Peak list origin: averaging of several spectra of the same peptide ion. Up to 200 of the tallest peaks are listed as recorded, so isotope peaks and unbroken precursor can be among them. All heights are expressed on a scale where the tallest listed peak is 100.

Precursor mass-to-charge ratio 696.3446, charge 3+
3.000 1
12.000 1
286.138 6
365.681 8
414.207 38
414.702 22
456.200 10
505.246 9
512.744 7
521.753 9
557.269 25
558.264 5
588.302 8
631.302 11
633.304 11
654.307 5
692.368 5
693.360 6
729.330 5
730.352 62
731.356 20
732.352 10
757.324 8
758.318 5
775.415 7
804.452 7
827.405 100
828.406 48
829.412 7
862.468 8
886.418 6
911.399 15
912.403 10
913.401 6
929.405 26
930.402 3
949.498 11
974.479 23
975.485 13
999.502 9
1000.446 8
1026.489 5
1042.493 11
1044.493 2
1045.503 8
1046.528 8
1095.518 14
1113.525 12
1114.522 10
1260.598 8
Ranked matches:
- LDGN[+0.9840]GEGLATLAFPPGAWSGR: fairly confident
Theoretical neutral mass: 2086.0120 Da
Labelled peaks: 505.246 = y4 | 633.304 = y6 | 730.352 = y7 | 365.681 = y7^2 | 827.405 = y8 | 414.207 = y8^2 | 974.479 = y9 | 1045.503 = y10 | 286.138 = b3 | 757.324 = b8 | 929.405 = b10 | 1042.493 = b11 | 1113.525 = b12 | 1260.598 = b13 | 558.264 = y5-H2O | 911.399 = b10-H2O | 1095.518 = b12-H2O | 729.330 = a8 | 414.702 = y8^2 isotope | 731.356 = y7 isotope | 732.352 = y7 2nd isotope | 758.318 = b8 isotope | 828.406 = y8 isotope | 829.412 = y8 2nd isotope | 912.403 = b10-H2O isotope | 913.401 = b10-H2O 2nd isotope | 930.402 = b10 isotope | 975.485 = y9 isotope | 1114.522 = b12 isotope

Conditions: Derived from Zea mays. The technique used to fragment the peptides was CID.